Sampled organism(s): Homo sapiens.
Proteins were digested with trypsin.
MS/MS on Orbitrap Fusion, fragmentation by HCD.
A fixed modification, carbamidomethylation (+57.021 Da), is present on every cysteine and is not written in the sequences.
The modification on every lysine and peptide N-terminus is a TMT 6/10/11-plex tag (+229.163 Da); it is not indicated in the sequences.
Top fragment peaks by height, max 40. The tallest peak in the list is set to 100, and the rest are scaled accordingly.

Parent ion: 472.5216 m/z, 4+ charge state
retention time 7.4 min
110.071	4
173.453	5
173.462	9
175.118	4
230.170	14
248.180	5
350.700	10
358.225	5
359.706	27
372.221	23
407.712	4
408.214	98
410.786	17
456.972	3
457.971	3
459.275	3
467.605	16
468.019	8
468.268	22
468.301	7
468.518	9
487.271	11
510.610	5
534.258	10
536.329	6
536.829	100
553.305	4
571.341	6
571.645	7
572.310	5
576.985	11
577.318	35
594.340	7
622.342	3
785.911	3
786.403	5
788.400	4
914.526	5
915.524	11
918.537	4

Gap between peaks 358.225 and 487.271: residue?
gap=129.046; residue=glutamate (E); residue mass=129.043

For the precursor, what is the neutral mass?
Mass (neutral) 1886.057 Da, computed as (m/z − 1.00728) × 4.

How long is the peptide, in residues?
Residues: 10.

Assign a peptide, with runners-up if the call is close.
QEGRDHDKSK
Confidence: 0.99

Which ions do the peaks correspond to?
536.829: y5++
408.214: b5++
468.268: parent-NH3++++
410.786: y3++
467.605: y8+++
230.170: intact tag
487.271: b2
350.700: b4++
534.258: b7++
468.518: parent-NH3++++ iso1
468.019: parent-H2O++++
594.340: y6++
468.301: y4++
358.225: b1
110.071: imm H
459.275: a2

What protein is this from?
Semenogelin-2 (SEMG2, Q02383), residues 111 to 120 (not unique: other genes encoding it, 1).